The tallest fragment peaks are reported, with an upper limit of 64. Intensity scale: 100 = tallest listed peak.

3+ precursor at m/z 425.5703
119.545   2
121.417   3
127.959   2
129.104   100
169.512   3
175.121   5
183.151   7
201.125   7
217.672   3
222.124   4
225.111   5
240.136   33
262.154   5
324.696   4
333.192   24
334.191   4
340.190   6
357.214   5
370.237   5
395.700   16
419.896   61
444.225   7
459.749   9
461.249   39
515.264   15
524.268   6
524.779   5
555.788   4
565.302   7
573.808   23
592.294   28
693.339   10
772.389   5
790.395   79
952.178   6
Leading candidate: KVEKPTMQASR (prob. 99%)
Calculated mass: 1273.6813 Da; Matched intensity: 65%; Neutral mass: 1273.689 Da
Ion assignments: 175.121 (y1) | 222.124 (y4-H2O++) | 262.154 (y2) | 333.192 (y3) | 340.190 (b3-NH3) | 357.214 (b3) | 395.700 (y7++) | 419.896 (prec-NH3+++) | 444.225 (y4-NH3) | 459.749 (y8++) | 461.249 (y4) | 515.264 (y9-H2O++) | 524.268 (y9++) | 565.302 (y10-NH3++) | 573.808 (y10++) | 592.294 (y5) | 693.339 (y6) | 772.389 (y7-H2O) | 790.395 (y7)

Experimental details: The biological source of the sample is Homo sapiens. Fragmentation = HCD.